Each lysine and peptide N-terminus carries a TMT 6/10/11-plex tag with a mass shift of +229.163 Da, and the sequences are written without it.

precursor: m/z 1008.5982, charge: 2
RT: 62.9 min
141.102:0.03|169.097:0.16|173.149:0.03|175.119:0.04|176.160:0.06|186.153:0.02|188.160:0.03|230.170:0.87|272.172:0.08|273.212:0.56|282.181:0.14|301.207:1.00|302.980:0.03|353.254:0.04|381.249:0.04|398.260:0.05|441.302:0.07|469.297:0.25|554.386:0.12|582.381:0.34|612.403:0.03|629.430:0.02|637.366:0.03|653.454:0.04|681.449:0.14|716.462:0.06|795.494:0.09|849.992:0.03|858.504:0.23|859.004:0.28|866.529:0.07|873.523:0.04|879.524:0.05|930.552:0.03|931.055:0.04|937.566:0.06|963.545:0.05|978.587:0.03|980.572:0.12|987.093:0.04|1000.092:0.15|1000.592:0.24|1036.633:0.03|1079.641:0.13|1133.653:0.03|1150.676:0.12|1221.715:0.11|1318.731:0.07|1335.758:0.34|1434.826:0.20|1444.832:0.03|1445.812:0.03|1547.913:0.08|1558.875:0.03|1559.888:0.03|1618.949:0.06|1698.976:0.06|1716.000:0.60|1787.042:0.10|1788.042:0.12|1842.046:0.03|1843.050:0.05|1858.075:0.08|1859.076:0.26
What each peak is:
* 175.12 = y1 +R
* 272.17 = y2 +P
* 1842.05 = b14
* 1444.83 = b10-NH3
* 1000.09 = precursor-NH3++
* 230.17 = whole tag
* 1000.59 = precursor-NH3++ M+1
* 1445.81 = b10-NH3 M+1
* 1843.05 = b14 M+1
Sequence: TNHVIRRLELSVPPR
ID confidence: tentative

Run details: The sample analysed here came from Equus caballus. Digested with trypsin. Spectrometer: Q Exactive HF.